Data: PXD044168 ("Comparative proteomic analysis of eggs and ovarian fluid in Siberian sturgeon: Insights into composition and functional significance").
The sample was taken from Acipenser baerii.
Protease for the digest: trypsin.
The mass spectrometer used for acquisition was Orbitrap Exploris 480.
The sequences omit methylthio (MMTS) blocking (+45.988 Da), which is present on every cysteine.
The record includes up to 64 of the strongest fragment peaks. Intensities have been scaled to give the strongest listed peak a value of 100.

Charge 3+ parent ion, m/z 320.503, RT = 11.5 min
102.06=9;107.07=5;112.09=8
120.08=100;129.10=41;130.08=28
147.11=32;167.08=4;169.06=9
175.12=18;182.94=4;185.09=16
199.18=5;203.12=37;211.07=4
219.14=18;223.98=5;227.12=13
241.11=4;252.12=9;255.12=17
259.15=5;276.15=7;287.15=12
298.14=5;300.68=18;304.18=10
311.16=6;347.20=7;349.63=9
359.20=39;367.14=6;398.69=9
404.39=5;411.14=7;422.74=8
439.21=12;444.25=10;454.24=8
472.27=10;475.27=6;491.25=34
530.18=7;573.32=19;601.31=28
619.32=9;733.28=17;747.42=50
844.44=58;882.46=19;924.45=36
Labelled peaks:
immonium E	102.06
immonium R-NH3	112.09
immonium F	120.08
y1-H2O	129.10
y1	147.11
a2	185.09
y2	276.15
int(PAE)	298.14
y5²⁺	300.68
y3	347.20
b7-NH3²⁺	398.69
y7²⁺	422.74
y4	444.25
int(FRPA)	472.27
y6	747.42
Interpretation: DPFRPAEK
Estimated probability: 99%
Elemental formula: C43H66N12O13 | Neutral mass: 958.487 Da | Residues the ladder does not order: none